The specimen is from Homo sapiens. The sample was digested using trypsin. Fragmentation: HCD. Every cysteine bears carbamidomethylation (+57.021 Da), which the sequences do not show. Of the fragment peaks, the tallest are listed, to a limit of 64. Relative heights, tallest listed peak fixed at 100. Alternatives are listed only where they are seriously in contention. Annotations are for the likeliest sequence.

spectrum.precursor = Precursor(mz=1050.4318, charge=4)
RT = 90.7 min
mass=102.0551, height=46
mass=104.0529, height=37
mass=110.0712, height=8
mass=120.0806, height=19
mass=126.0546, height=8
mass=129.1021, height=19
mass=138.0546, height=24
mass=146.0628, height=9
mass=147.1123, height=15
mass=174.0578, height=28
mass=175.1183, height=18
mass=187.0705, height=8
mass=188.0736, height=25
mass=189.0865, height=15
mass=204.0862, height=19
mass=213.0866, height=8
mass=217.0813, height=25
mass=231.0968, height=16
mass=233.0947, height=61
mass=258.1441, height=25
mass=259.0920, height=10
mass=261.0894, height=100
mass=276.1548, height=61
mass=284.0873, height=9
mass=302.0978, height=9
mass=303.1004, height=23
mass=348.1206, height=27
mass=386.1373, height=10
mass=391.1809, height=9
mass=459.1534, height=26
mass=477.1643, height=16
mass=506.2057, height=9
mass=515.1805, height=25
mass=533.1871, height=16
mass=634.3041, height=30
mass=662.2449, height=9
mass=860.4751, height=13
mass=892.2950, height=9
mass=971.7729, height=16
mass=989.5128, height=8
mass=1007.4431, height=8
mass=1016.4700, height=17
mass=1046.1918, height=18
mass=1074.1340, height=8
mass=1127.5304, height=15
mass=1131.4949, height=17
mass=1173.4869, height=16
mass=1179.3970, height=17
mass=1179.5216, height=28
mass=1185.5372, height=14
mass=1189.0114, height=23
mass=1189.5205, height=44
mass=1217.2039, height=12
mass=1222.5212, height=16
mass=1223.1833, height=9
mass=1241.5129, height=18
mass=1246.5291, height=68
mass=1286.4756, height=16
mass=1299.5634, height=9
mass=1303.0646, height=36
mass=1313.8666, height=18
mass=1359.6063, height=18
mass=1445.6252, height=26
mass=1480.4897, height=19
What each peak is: 147.1123 is y1, 276.1548 is y2, 391.1809 is y3, 506.2057 is y4, 634.3041 is y5, 860.4751 is y7, 989.5128 is y8, 1016.4700 is y17(2+), 1131.4949 is y19(2+), 1189.0114 is y20(2+), 1246.5291 is y21(2+), 1303.0646 is y22(2+), 1359.6063 is y23(2+), 1445.6252 is y25(2+), 261.0894 is b2, 348.1206 is b3, 477.1643 is b4, 662.2449 is b7, 892.2950 is b9, 1179.3970 is b12, 1480.4897 is b15, 129.1021 is y1-H2O, 258.1441 is y2-H2O, 459.1534 is b4-H2O, 233.0947 is a2, 187.0705 is EG internal, 189.0865 is ES-CO internal, 217.0813 is ES internal, 231.0968 is EE-CO internal, 259.0920 is EE internal, 302.0978 is ADD internal, 102.0551 is E immonium, 104.0529 is M immonium, 1189.5205 is y20(2+) iso1
Candidates:
1. MESEGGADDSAEEGDLLDDDDNEDRGDDQLELIKDDEK isolated at M+1 - good, 90%
Molecular formula: C165H257N45O81S
Calculated monoisotopic mass: 4196.7095 Da
Intensity explained: 65%
Observed mass: 4197.698 Da (M+1 peak)
Order not shown by the fragments: M1-E2, G5-A7, S10-E12, G14-D15, N22-L30